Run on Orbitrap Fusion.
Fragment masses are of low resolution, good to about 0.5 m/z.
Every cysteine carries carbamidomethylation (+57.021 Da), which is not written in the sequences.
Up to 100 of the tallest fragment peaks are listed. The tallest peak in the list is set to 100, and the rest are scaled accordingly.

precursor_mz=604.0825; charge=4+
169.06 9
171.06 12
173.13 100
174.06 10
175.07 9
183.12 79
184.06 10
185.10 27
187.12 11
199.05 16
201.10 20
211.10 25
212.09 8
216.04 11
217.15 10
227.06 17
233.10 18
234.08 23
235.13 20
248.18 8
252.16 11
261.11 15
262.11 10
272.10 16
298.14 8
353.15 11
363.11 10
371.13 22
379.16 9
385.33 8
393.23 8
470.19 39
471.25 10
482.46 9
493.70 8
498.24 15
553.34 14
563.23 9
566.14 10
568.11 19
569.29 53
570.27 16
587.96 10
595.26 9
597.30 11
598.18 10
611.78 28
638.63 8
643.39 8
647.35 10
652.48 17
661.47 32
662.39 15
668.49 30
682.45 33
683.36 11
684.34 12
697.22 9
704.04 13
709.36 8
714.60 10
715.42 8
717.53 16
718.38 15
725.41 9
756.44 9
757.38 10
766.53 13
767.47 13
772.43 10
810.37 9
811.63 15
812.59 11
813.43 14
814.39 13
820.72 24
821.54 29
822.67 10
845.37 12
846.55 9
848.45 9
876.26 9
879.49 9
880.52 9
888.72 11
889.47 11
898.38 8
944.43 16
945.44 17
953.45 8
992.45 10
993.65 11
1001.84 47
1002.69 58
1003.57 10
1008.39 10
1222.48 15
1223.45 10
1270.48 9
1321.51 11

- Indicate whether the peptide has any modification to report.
  Yes, record a heavy SILAC label on K7, a heavy SILAC label on K10 and a heavy SILAC label on R20.

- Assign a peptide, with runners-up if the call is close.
  SLPLPEK[Label:13C(6)15N(2)]PHK[Label:13C(6)15N(2)]EENSEIVVWR[Label:13C(6)15N(4)] (confident)

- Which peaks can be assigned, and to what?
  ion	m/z
y1	185.10
y2	371.13
y3	470.19
y4	569.29
y5	682.45
y7	898.38
y11 2+	704.04
y12 2+	772.43
y14 2+	889.47
y15 2+	953.45
y16 2+	1001.84
y16 3+	668.49
b2	201.10
b3	298.14
y2-H2O	353.15
b2-H2O	183.12
b4-H2O	393.23
b7-NH3	756.44
a2	173.13
y3 13C	471.25
y4 13C	570.27
y5 13C	683.36

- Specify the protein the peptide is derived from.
  Sulfhydryl oxidase 2 (QSOX2, Q6ZRP7), residues 296 to 315.

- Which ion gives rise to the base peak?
  The peak at m/z 173.13 is assigned to a2, which represents the first 2 residues (SL), charge 1+, minus CO.

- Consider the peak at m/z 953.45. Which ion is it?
  m/z 953.45, ion y15 2+, the last 15 residues (EKPHKEENSEIVVWR), charge 2+.